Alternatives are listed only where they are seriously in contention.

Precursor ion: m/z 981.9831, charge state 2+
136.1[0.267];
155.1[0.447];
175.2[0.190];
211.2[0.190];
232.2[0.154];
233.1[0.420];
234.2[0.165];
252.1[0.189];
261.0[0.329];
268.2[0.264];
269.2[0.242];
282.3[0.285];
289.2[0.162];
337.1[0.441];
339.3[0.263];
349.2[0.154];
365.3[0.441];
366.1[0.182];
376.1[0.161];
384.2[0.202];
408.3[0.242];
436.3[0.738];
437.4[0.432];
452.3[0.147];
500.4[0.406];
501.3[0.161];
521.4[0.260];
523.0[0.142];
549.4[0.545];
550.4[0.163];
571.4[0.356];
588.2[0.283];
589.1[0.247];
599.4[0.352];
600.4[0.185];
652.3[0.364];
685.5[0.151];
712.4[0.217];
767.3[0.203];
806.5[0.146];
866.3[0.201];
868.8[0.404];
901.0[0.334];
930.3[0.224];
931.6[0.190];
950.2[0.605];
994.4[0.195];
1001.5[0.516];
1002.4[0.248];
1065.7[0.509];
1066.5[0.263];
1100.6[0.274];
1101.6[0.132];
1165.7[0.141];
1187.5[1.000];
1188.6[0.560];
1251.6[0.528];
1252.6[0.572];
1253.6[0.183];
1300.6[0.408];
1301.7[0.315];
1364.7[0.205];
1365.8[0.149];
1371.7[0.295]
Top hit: YPGPLAISVAQVDEM[Oxidation]SGGR
P(correct): 99%
Formula: C84H135N23O29S; Mass error: -0.0 ppm; Intensity explained: 27%; Source protein: Monooxygenase (MSMEG_0702, A0QQC1); Residues: 80-98; Precursor neutral mass: 1961.952 Da; Order not fixed by the main ion series: Y1-P2, G3-A6, S8-V9, E14-M15
Peak labels: 175.2: y1, 232.2: y2, 289.2: y3, 376.1: y4, 652.3: y6, 767.3: y7, 866.3: y8, 994.4: y9, 1065.7: y10, 1251.6: y12, 1364.7: y13, 261.0: b2, 599.4: b6, 712.4: b7, 233.1: a2, 571.4: a6, 600.4: b6 iso1, 1066.5: y10 iso1, 1365.8: y13 iso1

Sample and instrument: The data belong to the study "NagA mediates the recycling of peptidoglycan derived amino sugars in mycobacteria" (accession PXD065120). Taxonomy: Mycolicibacterium smegmatis. Whole-cell proteomics of Mycobacterium smegmatis wild type and a nagA deletion mutant grown in 7H9 medium to mid-exponential phase. The study asks how loss of the GlcNAc-6-P deacetylase NagA changes cell wall related protein abundance. Sample conditions: material: whole cells; medium: Middlebrook 7H9; time: mid-exponential phase (OD600 0.8); genotype: wild type. The protease here was trypsin. Run on Orbitrap Fusion. Fragment tolerance: 0.5 m/z.